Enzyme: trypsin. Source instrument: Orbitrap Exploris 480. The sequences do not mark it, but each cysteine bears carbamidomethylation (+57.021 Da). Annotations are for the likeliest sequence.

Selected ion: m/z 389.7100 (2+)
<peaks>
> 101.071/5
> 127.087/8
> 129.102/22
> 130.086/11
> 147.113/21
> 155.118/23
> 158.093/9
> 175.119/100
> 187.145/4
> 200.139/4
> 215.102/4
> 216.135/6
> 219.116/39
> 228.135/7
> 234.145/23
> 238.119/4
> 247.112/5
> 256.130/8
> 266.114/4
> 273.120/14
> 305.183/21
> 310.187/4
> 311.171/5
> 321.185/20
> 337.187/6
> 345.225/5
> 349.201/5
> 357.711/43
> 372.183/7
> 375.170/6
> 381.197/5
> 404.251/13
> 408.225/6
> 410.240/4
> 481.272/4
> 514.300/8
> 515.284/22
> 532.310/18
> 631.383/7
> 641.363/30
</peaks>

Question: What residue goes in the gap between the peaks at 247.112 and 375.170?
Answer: That is a gap of 128.058, so it matches glutamine (Q) (residue mass 128.059).

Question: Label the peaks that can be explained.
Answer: imm. Q = 101.07; y1-H2O = 129.10; y1-NH3 = 130.09; y1 = 147.11; y2-H2O = 216.14; a2 = 219.12; y2 = 234.15; b2 = 247.11; y3 = 305.18; b3-CH4SO = 311.17; parent-CH4SO^2 = 357.71; b3 = 375.17; parent-NH3^2 = 381.20; y4 = 404.25; b4-CH4SO = 410.24; y5-H2O = 514.30; y5-NH3 = 515.28; y5 = 532.31; y6 = 631.38

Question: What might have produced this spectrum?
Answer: M[Oxidation]VQVASK (very high, 99%)